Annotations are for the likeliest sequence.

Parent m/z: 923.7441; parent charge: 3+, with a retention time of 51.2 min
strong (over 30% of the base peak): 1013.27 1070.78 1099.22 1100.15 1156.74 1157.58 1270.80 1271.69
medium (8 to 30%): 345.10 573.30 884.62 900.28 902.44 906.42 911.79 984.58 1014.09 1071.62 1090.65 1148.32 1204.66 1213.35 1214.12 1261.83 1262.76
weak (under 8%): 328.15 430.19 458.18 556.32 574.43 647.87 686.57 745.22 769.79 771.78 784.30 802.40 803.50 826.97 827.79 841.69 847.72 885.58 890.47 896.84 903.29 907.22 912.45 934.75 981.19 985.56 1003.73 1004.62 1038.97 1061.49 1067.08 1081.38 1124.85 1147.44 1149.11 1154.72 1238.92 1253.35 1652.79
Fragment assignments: b3-NH3 328.15; b3 345.10; a4 430.19; b4 458.18; b5-NH3 556.32; b5 573.30; y11++ 647.87; b7 745.22; b8-H2O 784.30; y14++ 826.97; y15++ 884.62; y8-H2O 902.44; y17++ 984.58; y18++ 1013.27; y19-H2O++ 1061.49; y19++ 1070.78; y20++ 1099.22; b21++ 1154.72; y21++ 1156.74; y22++ 1213.35; y23-H2O++ 1261.83; y23++ 1270.80; y14 1652.79
Match: TQDLDGN(deam)GTVDDNEFNLTKNDM(ox)APK (95%)
Elemental formula: C113H177N31O48S
Precursor error: +0.8 ppm
Matched intensity: 60%
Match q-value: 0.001
Precursor neutral mass: 2768.210 Da
Order not fixed by the main ion series: T1-Q2, T9-V10, D12-E14, F15-D21, M22-K25

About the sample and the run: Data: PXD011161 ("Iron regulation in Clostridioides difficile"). The sample analysed here came from Clostridioides difficile 050-P50-2011. The study examines how Clostridioides difficile adapts to iron limitation and what role the ferric uptake regulator Fur plays, using transcriptomics, proteomics and metabolomics. Wild type and a fur mutant were grown in minimal medium with low (0.2 µM) or high (15 µM) iron and harvested in exponential phase. Conditions of this sample: material: cells (cytoplasmic proteome); genotype: wild type; treatment: low iron; dose: 0.2 µM iron; time: exponential growth phase; medium: Clostridium difficile minimal medium (CDMM). Protein digestion was performed with trypsin. Measured on LTQ Orbitrap Elite (CID). Fragment masses are of low resolution, good to about 0.5 m/z.